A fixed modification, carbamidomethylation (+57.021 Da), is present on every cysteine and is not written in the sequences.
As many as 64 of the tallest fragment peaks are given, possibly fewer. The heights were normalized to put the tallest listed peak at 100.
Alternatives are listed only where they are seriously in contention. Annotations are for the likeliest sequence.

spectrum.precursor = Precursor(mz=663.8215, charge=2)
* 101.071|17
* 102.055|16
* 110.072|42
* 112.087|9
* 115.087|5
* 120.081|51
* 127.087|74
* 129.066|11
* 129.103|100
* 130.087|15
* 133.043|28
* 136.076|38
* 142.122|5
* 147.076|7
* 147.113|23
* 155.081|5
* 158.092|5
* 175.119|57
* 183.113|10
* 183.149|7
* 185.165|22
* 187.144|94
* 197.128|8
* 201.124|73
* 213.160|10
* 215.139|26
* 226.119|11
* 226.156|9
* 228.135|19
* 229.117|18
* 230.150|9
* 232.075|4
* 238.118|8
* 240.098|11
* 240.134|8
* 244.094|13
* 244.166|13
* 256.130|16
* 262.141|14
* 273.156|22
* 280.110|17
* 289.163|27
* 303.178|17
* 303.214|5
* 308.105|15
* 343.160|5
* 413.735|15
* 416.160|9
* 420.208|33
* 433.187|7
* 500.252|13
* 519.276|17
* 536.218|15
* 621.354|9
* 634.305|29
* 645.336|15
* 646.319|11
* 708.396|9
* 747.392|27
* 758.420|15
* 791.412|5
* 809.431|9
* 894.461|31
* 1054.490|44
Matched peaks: 147.113 = y1, 262.141 = y2, 420.208 = y4, 519.276 = y5, 634.305 = y6, 747.392 = y7, 894.461 = y8, 1054.490 = y9, 273.156 = b2, 433.187 = b3, 129.103 = y1-H2O, 130.087 = y1-NH3, 256.130 = b2-NH3, 416.160 = b3-NH3, 536.218 = int CFLD, 120.081 = immonium F, 133.043 = immonium C(cam)
Putative peptide: TK[Carbamyl]CFLDVSADK
Estimated confidence: 0.85
Other contenders: another sequence or form 0.15
Modified residues: carbamylation on K2
Elemental formula: C56H91N15O20S
Protein match: Peptidyl-prolyl cis-trans isomerase (DPMN_034982, A0A9D4RLG6)
Protein positions: 4-14
Organism: Dreissena polymorpha

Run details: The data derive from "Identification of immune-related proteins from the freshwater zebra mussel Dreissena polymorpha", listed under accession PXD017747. The analysed material came from Dreissena polymorpha. Peptides were generated by digestion with trypsin. The experiment used Q Exactive HF as its mass spectrometer.